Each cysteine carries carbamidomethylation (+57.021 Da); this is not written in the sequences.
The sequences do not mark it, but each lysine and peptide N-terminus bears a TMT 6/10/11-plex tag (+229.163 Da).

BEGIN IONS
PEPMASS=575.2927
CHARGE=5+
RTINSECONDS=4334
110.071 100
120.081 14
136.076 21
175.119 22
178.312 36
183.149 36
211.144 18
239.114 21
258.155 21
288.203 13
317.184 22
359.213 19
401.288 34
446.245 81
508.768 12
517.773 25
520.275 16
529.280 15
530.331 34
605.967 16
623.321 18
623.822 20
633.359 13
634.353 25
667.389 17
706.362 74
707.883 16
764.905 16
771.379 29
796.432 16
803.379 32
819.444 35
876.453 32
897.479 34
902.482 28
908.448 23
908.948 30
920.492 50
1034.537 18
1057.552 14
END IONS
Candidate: ESPYLTHPIFNM(ox)YHTEHELLR
Certainty: near certain
PTMs: oxidation on M12 | Elemental formula: C128[13C]4H195N32[15N]O37S | Explained intensity: 88% | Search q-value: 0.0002 | Order not shown by the fragments: P3-Y4, P8-I9, M12-Y13
Marked peaks:
110.071,immonium H
120.081,immonium F
136.076,immonium Y
175.119,y1
183.149,int PI-CO
211.144,int PI
239.114,int TH
288.203,y2
359.213,b1
401.288,y3
446.245,b2
508.768,y8-H2O++
517.773,y8++
520.275,b7-H2O++
529.280,b7++
530.331,y4
605.967,y14+++
634.353,b9++
667.389,y5
706.362,b4
707.883,b10++
764.905,b11++
771.379,y12-CH4SO++
796.432,y6
803.379,y12++
819.444,b5
876.453,y14-CH4SO++
897.479,y7
902.482,b6-H2O
908.448,y14++
908.948,y14++ isotope
920.492,b6
1034.537,y8
1057.552,b7

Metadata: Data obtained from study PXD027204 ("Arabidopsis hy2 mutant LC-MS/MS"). The sample material stems from Arabidopsis thaliana. The digest was prepared with trypsin. Acquisition: HCD on Orbitrap Fusion Lumos.